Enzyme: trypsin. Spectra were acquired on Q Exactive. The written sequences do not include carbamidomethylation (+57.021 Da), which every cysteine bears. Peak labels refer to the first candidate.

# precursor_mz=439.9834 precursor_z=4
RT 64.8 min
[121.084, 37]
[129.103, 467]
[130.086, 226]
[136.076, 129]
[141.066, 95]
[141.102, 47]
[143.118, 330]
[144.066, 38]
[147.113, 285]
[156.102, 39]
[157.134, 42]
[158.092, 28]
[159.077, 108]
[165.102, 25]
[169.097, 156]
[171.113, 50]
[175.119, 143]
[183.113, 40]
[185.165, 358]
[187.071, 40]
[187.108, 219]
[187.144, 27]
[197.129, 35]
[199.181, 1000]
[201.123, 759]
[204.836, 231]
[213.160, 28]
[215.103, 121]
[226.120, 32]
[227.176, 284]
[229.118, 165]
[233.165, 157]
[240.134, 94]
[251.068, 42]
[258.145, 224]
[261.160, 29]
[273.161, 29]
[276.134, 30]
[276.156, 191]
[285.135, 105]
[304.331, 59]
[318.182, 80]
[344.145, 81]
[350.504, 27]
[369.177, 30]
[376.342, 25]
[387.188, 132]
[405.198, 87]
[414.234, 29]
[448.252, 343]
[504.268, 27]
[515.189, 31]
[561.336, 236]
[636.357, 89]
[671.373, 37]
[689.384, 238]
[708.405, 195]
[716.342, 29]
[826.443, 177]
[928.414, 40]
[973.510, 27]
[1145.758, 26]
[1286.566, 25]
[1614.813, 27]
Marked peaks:
147.11,y1
276.16,y2
405.20,y3
504.27,y4
689.38,y6
826.44,y7
973.51,y8
716.34,y12^2
227.18,b2
129.10,y1-H2O
130.09,y1-NH3
258.15,y2-H2O
387.19,y3-H2O
671.37,y6-H2O
199.18,a2
344.15,internal-DID
414.23,internal-GKVE
515.19,internal-DDFH
Sequence: LLVDIDDFHGKVEEK
P(correct): 99%
Modified residues: none
Chemical formula: C79H125N19O26
Intensity explained: 42%
Bonds covered: 9 of 14
Observed mass: 1755.904 Da
Residues the ladder does not order: D4-D7, G10-K11